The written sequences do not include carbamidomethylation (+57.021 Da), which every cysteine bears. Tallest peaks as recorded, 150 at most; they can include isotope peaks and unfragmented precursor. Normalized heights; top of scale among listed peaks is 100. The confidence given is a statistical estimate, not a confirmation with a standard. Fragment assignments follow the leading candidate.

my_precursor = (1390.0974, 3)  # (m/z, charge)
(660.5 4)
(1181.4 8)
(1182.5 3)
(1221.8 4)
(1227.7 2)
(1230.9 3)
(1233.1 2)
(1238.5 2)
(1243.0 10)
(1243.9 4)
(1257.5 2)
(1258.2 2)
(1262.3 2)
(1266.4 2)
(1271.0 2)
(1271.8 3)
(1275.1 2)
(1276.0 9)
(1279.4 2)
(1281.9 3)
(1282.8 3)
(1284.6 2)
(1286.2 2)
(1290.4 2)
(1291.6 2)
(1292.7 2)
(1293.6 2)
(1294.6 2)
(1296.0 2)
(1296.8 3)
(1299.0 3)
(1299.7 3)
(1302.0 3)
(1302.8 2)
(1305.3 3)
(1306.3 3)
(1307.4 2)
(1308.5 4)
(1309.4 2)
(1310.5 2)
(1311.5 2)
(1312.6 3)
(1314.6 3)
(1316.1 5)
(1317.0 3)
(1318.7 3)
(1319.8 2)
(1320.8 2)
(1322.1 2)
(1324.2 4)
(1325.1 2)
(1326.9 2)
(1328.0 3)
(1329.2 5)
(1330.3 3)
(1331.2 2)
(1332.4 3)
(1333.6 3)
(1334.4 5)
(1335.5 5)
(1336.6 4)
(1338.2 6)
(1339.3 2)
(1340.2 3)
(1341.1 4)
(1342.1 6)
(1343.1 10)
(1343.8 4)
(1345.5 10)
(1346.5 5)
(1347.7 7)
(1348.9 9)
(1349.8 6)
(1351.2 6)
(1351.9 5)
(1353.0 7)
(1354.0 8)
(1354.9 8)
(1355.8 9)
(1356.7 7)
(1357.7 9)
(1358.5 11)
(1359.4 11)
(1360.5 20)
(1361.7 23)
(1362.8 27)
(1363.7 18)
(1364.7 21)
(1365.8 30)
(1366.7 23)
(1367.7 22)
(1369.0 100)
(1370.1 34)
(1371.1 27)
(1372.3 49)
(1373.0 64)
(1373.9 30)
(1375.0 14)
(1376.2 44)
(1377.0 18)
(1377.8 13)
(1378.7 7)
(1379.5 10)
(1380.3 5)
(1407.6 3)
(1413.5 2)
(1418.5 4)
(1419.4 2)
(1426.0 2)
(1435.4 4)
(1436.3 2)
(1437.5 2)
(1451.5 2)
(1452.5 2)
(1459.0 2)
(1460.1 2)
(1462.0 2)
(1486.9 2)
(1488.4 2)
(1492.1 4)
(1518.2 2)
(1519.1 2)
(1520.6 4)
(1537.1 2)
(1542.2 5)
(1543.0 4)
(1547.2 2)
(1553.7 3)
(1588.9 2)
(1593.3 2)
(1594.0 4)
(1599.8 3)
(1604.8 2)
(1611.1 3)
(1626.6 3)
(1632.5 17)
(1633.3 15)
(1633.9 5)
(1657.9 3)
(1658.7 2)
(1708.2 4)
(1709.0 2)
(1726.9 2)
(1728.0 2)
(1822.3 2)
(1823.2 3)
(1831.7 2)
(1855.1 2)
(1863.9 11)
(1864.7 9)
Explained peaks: {"1343.1": "y25²⁺", "1435.4": "y27²⁺ +LA", "1594.0": "y30²⁺ +FGI", "1863.9": "y36²⁺", "1243.0": "y36³⁺", "1276.0": "y37³⁺ +V", "1376.2": "b27-H2O²⁺"}
Best candidate: QVDVPTLTGAFGILASHVPTLQ(deam)VLRPGLVVVHTEDGTTTK 0.55 or another sequence or form 0.45
Neutral mass: 4167.270 Da

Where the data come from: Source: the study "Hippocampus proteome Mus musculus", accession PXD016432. Organism of origin: Mus musculus. Enzymatic digestion was performed using trypsin. Instrument: Orbitrap Fusion ETD; fragmentation: CID. Fragment m/z values are accurate only to about 0.5.